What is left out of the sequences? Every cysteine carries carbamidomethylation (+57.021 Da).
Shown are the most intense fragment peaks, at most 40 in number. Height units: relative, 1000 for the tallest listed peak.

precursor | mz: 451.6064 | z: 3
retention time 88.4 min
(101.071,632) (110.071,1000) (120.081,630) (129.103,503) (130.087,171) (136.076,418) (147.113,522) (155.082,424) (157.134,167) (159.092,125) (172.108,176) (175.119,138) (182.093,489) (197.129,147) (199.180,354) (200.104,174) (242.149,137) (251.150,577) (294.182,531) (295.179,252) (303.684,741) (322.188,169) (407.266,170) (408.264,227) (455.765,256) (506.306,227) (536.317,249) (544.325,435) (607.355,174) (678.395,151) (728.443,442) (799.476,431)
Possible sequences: {"QAIIQAALHLFK": "confident, 99%"}
Mods: none | Elemental formula: C64H105N17O15 | Calculated monoisotopic mass: 1351.7976 Da | Precursor mass error: -0.2 ppm | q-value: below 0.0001 | Taxon: Streptococcus mutans | Observed mass: 1351.797 Da | Residues the ladder does not order: Q1-A2, I3-Q5, A7-L8
Ions assigned:
- 101.071: a(1)
- 110.071: imm H
- 120.081: imm F
- 129.103: y(1)-H2O
- 130.087: y(1)-NH3
- 147.113: y(1)
- 172.108: a(2)
- 182.093: b(2)-H2O
- 200.104: b(2)
- 242.149: int. IQ
- 251.150: int. LH
- 294.182: y(2)
- 295.179: b(3)-H2O
- 322.188: int. ALH
- 407.266: y(3)
- 408.264: b(4)-H2O
- 455.765: y(8)-NH3++
- 536.317: b(5)-H2O
- 544.325: y(4)
- 607.355: b(6)-H2O
- 678.395: b(7)-H2O
- 728.443: y(6)
- 799.476: y(7)

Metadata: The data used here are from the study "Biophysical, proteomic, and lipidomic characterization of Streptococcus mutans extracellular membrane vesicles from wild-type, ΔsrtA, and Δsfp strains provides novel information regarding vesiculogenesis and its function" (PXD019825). Sample species: Streptococcus mutans serotype C. Recorded for this sample: material: cytoplasmic membrane; medium: Terleckyj defined medium; genotype: wild type. The digesting enzyme was trypsin. Spectrometer: Q Exactive HF.